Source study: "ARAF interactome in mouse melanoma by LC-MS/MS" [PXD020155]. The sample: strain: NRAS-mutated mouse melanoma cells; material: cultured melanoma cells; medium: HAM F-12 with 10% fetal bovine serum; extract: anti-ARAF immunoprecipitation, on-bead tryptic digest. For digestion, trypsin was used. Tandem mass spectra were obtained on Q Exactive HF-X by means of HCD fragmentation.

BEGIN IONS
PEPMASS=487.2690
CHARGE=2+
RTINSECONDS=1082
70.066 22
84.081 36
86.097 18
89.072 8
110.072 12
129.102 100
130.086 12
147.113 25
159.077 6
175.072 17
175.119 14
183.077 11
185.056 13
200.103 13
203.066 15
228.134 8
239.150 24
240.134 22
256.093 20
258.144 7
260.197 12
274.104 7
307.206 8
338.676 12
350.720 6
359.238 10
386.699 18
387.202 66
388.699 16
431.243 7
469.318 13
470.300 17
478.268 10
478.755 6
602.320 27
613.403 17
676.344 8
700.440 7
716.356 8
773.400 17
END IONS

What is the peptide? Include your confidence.
* DSASPIQKK (0.99)

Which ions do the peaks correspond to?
{"y1": 147.113, "y5": 613.403, "y5^2+": 307.206, "y6": 700.440, "y6^2+": 350.720, "b2": 203.066, "b3": 274.104, "y1-18": 129.102, "y1-17": 130.086, "b2-18": 185.056, "b3-18": 256.093, "a2": 175.072, "precursor-18^2+": 478.268, "precursor-17^2+": 478.755, "immonium P": 70.066, "immonium K-17": 84.081, "immonium L/I": 86.097}

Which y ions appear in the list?
y1, y5 and y6.

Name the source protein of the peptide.
Treacle protein (Tcof1, O08784), residues 1300 to 1308.

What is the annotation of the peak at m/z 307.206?
The peak at m/z 307.206 is y5^2+: the last 5 residues (PIQKK), charge 2+.